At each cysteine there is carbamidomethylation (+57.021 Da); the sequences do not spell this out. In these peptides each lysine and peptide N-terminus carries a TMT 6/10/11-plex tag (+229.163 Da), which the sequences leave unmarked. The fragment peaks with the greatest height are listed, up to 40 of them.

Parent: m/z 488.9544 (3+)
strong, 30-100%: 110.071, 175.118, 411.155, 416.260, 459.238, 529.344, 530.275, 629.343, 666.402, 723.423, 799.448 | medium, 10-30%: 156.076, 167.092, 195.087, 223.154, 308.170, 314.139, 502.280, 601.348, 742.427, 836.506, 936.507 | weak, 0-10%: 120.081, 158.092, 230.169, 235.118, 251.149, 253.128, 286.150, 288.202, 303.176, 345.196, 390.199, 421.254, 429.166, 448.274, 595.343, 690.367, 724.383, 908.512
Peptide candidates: {"DNAVLGHIIQR": "very strong"}
Theoretical neutral mass: 1463.8412 Da
Precursor error: +0.1 ppm
Bond coverage: 10 of 10
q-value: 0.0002
Taxon: Nematostella vectensis
Residues the ladder does not order: none
Peak identities: {"530.275": "b3", "110.071": "H immonium", "629.343": "b4", "723.423": "y6", "529.344": "y4", "416.260": "y3", "666.402": "y5", "459.238": "b2", "175.118": "y1", "799.448": "b6", "502.280": "a3", "836.506": "y7", "308.170": "internal-LGH", "195.087": "internal-GH", "601.348": "a4", "742.427": "b5", "167.092": "internal-GH-CO", "223.154": "internal-HI-CO", "936.507": "b7", "303.176": "y2", "286.150": "y2-NH3", "345.196": "b1", "421.254": "internal-LGHI", "230.169": "intact tag", "251.149": "internal-HI", "908.512": "a7", "158.092": "y1-NH3"}

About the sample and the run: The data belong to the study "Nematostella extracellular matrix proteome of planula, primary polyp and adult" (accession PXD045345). The sample analysed here came from Nematostella vectensis. The sample: material: decellularized mesoglea (extracellular matrix). Proteins were subjected to digestion with trypsin. Measured on Q Exactive.